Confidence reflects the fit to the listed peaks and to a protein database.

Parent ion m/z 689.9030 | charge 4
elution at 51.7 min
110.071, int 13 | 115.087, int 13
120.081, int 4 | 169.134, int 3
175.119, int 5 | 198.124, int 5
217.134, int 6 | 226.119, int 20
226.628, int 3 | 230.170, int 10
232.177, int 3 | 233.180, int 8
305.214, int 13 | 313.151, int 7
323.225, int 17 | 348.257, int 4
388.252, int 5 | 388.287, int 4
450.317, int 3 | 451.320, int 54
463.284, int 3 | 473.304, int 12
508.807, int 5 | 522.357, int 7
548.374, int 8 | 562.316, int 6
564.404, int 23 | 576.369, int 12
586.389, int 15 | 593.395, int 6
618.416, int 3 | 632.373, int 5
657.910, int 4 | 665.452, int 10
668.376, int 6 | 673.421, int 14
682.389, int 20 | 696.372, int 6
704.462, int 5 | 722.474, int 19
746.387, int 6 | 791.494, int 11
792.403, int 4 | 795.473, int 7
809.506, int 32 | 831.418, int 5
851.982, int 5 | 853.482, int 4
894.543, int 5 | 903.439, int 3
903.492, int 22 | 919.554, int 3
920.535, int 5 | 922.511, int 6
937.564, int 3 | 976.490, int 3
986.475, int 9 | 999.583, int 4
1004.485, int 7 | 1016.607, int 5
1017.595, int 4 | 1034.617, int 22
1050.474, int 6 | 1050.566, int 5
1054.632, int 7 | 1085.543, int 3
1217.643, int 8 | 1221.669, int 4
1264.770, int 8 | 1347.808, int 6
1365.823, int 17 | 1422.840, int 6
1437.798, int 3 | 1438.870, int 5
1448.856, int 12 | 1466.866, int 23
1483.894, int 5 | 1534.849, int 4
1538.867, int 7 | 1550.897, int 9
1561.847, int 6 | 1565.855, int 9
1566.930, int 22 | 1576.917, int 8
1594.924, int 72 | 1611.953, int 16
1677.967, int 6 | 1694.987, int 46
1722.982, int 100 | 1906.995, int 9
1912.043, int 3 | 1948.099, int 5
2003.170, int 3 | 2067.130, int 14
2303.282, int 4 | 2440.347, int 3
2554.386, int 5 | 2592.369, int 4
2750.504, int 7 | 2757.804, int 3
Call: [+304.2071]-PALSPQRPLTTQQPQSGTLK[+304.2071]
Confidence in the match: high, 99%
Other candidates: none
Mods: a TMTpro tag on the N-terminus and a TMTpro tag on K20
Chemical formula: C109[13C]14H208N30[15N]4O36
Calculated mass: 2755.5842 Da
Precursor mass error: -0.5 ppm
Bonds covered: 15 of 19
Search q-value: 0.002
Taxon: Rattus norvegicus
Measured neutral mass: 2755.583 Da
Cleavage: one end was not made by the enzyme
What each peak is:
- PQ-28 internal, 198.124
- PQ internal, 226.119
- tag ion, 305.214
- SPQ internal, 313.151
- y1, 451.320
- b2, 473.304
- y7-18^2+, 508.807
- y2, 564.404
- b3, 586.389
- y3, 665.452
- b4, 673.421
- y4-18, 704.462
- y4, 722.474
- y5-18, 791.494
- y5, 809.506
- y13^2+, 851.982
- b13-17^2+, 853.482
- y6-18, 919.554
- y6-17, 920.535
- y6, 937.564
- y7-18, 1016.607
- y7-17, 1017.595
- y7, 1034.617
- b7, 1054.632
- b9, 1264.770
- b10-18, 1347.808
- b10, 1365.823
- a11, 1438.870
- b11-18, 1448.856
- b11, 1466.866
- a12, 1566.930
- b12-18, 1576.917
- b12, 1594.924
- a13, 1694.987
- b13, 1722.982
- b15, 1948.099

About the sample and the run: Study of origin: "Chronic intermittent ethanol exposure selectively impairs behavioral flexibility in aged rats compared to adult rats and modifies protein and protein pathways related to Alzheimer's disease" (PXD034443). The origin of the sample is Rattus norvegicus. The sample: material: hippocampus; time: aged (70 weeks old at start); tmt mix: ethanol gavage and water gavage rats; fraction: 16. The sample was digested using trypsin. Measurements were performed with Q Exactive HF as the instrument.